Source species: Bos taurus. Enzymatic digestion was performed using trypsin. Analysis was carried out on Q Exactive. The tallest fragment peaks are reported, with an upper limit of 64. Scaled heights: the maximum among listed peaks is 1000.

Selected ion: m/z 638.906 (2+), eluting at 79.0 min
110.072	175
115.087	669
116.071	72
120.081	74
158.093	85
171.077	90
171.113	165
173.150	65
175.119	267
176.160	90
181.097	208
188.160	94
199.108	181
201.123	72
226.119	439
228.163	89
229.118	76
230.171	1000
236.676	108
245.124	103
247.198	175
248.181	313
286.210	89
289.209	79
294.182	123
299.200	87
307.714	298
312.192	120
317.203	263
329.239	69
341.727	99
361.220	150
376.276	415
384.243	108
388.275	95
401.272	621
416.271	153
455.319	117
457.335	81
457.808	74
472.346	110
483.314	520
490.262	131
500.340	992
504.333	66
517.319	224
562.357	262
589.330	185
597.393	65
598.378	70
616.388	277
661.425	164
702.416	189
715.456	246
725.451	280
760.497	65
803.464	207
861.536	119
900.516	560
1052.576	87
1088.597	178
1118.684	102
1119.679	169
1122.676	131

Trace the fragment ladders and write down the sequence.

A neutral mass of 1275.797 Da follows from the precursor at m/z 638.906 with charge 2+.

Reading from the C-terminal end, the y series starts at water plus a proton (19.018):
y1 376.276: +357.258 = K(+229.16)
y2 562.357: +186.081 = W
y3 661.425: +99.068 = V
y4 760.497: +99.072 = V
y5 861.536: +101.039 = T
Remaining mass between the last y ion and MH+: 415.27 = a gap, perhaps S + V, after taking off the terminal +229.16

b series | from N-terminus | start H+ (1.007):
b1 317.203: +316.196 = S with the terminal +229.16
b2 416.271: +99.068 = V
b3 517.319: +101.048 = T
b4 616.388: +99.069 = V
b5 715.456: +99.068 = V
The whole peptide (MH+ - H2O) lies 543.34 above the last b ion, matching a gap, perhaps K(+229.16) + W

[+229.1629]-SVTVVWK[+229.1629] is the matched peptide, and its calculated mass is 1275.796 Da.

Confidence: confident, 99%
Peak identities: 230.171 [intact tag], 376.276 [y1], 616.388 [b4], 317.203 [b1], 562.357 [y2], 715.456 [b5], 517.319 [b3], 661.425 [y3], 416.271 [b2], 861.536 [y5], 388.275 [a2], 289.209 [a1], 598.378 [b4-H2O], 760.497 [y4]